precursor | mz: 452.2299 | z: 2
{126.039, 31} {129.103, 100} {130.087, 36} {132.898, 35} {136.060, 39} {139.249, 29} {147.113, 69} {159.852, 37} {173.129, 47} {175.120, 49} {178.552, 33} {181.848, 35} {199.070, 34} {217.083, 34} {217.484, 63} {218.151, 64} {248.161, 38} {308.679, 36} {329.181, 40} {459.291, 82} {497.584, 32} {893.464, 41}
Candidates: no confident match
Precursor neutral mass: 902.445 Da

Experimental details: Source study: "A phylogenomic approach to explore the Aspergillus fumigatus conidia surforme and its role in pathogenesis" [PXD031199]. Sample details: material: conidial surface peptides (trypsin shaving); medium: potato dextrose agar. The peptides result from digestion with trypsin. Measured on Q Exactive HF.